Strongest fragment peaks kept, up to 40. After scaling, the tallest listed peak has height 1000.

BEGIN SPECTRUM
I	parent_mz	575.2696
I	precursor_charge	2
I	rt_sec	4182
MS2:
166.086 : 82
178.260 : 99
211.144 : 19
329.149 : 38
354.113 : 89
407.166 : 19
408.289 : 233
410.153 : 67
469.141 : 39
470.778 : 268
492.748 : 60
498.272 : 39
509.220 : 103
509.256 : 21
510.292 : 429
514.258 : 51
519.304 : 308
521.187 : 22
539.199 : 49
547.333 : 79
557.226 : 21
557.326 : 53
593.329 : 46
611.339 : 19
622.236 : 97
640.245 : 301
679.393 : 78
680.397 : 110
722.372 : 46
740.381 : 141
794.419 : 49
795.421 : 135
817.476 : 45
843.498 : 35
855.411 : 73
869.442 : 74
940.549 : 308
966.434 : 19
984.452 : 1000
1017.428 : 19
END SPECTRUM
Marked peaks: b9+ = 984.452; b5+ = 510.292; y5+ = 640.245; b7+ = 740.381; y5-H2O+ = 622.236; y1+ = 166.086; b8+ = 855.411; y3+ = 410.153; y4+ = 539.199; b7-H2O+ = 722.372; b6-H2O+ = 593.329; y4-H2O+ = 521.187; b2+ = 211.144; b9-H2O+ = 966.434; b6+ = 611.339
Proposed sequence: LPADITEDEF [0.98]
Modifications: none | Molecular formula: C51H76N10O20 | Precursor error: +0.8 ppm | Explained intensity: 50% | Bonds covered: 6 of 9 | Observed mass: 1148.525 Da

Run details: Sampled organism(s): Homo sapiens. Recorded for this sample: material: brain tumor tissue; clinical group: medulloblastoma; extract: HLA class I immunoprecipitation (W6/32). Peptides analyzed as is, no protease digest. Data were collected with CID fragmentation on Orbitrap Fusion Lumos.